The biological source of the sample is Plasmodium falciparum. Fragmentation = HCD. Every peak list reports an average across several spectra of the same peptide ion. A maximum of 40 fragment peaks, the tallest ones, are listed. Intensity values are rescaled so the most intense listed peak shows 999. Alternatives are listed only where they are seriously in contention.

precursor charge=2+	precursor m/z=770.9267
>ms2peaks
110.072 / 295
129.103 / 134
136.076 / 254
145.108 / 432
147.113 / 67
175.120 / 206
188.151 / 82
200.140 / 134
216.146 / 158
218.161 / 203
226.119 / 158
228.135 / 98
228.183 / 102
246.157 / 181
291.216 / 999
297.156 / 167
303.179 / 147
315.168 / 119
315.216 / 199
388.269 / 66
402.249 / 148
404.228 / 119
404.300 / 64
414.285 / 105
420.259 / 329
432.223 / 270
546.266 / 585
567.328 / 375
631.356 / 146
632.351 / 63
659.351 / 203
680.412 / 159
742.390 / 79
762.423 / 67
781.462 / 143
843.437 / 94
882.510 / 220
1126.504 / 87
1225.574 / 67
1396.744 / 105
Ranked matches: {"[+144.1021]-TGENITTLFEK[+144.1021]": "99%"}
Calculated monoisotopic mass: 1539.8388 Da | Matched intensity: 68% | Protein: Ras-related protein Rab-5B (RAB5b, Q76NM7) | Order not shown by the fragments: none
Assigned peaks: 291.216: y1, 420.259: y2, 567.328: y3, 680.412: y4, 781.462: y5, 882.510: y6, 246.157: b1, 303.179: b2, 432.223: b3, 546.266: b4, 659.351: b5, 402.249: y2-H2O, 742.390: b6-H2O, 843.437: b7-H2O, 218.161: a1, 404.228: a3, 631.356: a5, 762.423: precursor-NH3++, 200.140: internal NI-CO, 228.135: internal NI, 145.108: tag ion, 632.351: a5 isotope